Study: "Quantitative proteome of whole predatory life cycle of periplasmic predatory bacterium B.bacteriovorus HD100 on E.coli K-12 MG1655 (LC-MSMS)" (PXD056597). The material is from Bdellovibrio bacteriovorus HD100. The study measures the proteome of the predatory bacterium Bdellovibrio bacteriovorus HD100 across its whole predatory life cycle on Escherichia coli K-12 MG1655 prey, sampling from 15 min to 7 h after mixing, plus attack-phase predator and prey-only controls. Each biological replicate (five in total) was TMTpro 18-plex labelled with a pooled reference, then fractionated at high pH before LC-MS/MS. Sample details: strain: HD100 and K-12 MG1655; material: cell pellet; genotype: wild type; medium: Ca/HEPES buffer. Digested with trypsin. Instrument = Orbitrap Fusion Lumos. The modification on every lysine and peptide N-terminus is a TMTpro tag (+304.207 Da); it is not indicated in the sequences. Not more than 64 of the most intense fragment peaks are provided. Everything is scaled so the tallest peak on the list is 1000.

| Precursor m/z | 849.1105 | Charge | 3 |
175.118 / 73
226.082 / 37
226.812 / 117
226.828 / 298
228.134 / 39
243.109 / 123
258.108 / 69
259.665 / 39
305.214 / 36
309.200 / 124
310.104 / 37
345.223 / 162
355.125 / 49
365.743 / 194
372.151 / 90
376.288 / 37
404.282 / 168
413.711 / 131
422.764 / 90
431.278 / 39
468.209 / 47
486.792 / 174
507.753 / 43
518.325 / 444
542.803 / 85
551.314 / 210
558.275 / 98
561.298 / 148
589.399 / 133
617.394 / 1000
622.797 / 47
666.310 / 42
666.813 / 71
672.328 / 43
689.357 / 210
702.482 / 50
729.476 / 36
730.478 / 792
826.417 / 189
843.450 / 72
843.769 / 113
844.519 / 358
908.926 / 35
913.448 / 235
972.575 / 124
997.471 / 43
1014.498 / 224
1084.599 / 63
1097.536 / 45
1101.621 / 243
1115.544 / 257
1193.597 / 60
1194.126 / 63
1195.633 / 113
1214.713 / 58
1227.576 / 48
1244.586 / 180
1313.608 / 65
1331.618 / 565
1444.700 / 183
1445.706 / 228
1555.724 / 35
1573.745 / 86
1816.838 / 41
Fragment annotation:
- 175.12: y1 +R
- 345.22: y3 +GI
- 561.30: y5 +SE
- 689.36: y6 +Q
- 826.42: y7 +H
- 413.71: y7++
- 913.45: y8 +S
- 1014.50: y9 +T
- 507.75: y9++
- 1115.54: y10 +T
- 558.28: y10++
- 1244.59: y11 +E
- 622.80: y11++
- 1331.62: y12 +S
- 666.31: y12++
- 1444.70: y13 +I
- 1573.75: y14 +E
- 404.28: b1 +V
- 518.33: b2 +N
- 617.39: b3 +V
- 730.48: b4 +L
- 844.52: b5 +N
- 972.58: b6 +Q
- 1101.62: b7 +E
- 1214.71: b8 +I
- 672.33: y6-NH3
- 997.47: y9-NH3
- 1097.54: y10-H2O
- 1313.61: y12-H2O
- 1555.72: y14-H2O
- 1084.60: b7-NH3
- 376.29: a1
- 589.40: a3
- 702.48: a4
- 228.13: int. LN
- 243.11: int. NQ
- 258.11: int. QE
- 372.15: int. NQE
- 305.21: intact tag
- 1445.71: y13 13C
Candidate peptides: {"VNVLNQEISETTSHQSEGIR": 0.99}
Modifications: only the fixed ones | Monoisotopic mass: 2544.3104 Da | Precursor mass error: -0.3 ppm | From protein: Methyl-accepting chemotaxis protein (Bd3092, Q6MIQ9) | Residues: 412-431 | Species: Bdellovibrio bacteriovorus | Precursor neutral mass: 2544.310 Da | Residues whose order the peaks leave open: S16-E17, G18-I19